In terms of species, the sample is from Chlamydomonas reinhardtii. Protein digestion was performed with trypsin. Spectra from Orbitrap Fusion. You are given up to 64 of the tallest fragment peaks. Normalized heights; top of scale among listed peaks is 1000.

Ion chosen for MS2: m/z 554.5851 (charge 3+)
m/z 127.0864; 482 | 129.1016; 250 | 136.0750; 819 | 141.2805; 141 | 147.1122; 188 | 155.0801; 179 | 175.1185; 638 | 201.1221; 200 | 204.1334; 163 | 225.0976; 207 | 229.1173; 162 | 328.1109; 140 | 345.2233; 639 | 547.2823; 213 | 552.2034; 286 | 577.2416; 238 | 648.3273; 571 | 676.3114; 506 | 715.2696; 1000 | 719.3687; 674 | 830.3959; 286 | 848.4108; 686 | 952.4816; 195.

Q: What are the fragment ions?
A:
136.0750 immonium Y
175.1185 y1
201.1221 internal VE-28
225.0976 b2
229.1173 internal VE
328.1109 internal PDD
345.2233 y3
547.2823 y5
552.2034 b5
648.3273 y6
715.2696 b6
719.3687 y7
830.3959 y8-18
848.4108 y8

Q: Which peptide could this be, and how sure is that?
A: HSPDDYVEATSDGIR (99%)

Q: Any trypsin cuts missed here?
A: No.

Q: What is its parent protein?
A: Guanine deaminase (CHLRE_03g145267v5, A0A2K3DVB1), residues 166 to 180.

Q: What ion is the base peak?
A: m/z 715.2696 is assigned as b6, that is, the first 6 residues (HSPDDY), charge 1+.